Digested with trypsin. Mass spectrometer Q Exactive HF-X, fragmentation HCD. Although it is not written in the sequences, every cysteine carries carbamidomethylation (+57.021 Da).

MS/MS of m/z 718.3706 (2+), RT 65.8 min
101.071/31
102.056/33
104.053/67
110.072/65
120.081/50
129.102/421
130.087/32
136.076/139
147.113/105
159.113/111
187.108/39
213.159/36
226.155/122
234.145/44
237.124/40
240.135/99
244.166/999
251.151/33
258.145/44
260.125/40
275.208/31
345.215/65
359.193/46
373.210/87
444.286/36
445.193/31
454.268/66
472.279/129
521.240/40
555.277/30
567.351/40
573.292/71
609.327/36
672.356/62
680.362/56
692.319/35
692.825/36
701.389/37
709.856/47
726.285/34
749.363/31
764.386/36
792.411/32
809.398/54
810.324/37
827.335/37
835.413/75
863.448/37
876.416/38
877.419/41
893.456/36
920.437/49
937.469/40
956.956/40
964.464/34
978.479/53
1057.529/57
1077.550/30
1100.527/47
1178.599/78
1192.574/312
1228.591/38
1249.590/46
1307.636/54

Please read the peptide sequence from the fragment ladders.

The precursor ion (m/z 718.3706, charge 2+) has a neutral mass of 1434.727 Da.

y-ion series, C-terminus onward, starting at 19.018 (water plus a proton):
y1 147.113: +128.095 = K
y2 244.166: +97.053 = P
y3 359.193: +115.027 = D
y4 472.279: +113.086 = L/I
y6 764.386: +292.107 = a gap that could be E + Y
y7 863.448: +99.062 = V
y8 978.479: +115.031 = D
y10 1178.599: +200.120 = a gap that could be L/I + S, or T + V
y11 1307.636: +129.037 = E
Interval from the last y ion to the full peptide (MH+): 128.10 = K

We read the b series from the N-terminus, starting from a proton (1.007):
b2 258.145: +257.138 = a gap that could be E + K, or R + T
b? 573.292: +315.147 = an unread stretch
b? 672.356: +99.064 = V
b? 835.413: +163.057 = Y
b? 964.464: +129.051 = E
b? 1077.550: +113.086 = L/I
b? 1192.574: +115.024 = D
Beyond the last b ion, up to the whole peptide (MH+, less water): 225.15 = a gap that could be K + P

Reading, N- to C-terminus: KE[200.120 Da]DVYELDPK (unresolved stretches are given as masses). I and L are not distinguished.

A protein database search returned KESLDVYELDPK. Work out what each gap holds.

- SL: calculated 200.116, observed 200.120
The whole peptide comes to 1434.724 Da, against 1434.727 measured.

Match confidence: 99%
Peak labels:
244.166: y2
129.102: y1-H2O
1192.574: b10
136.076: Imm-Y
472.279: y4
226.155: y2-H2O
147.113: y1
240.135: b2-H2O
1178.599: y10
835.413: b7
573.292: b5
454.268: y4-H2O
672.356: b6
1307.636: y11
978.479: y8
709.856: precursor-NH3++
359.193: y3
258.145: b2
863.448: y7
764.386: y6
964.464: b8
102.056: Imm-E
130.087: y1-NH3
445.193: int. ESLD
555.277: b5-H2O
1077.550: b9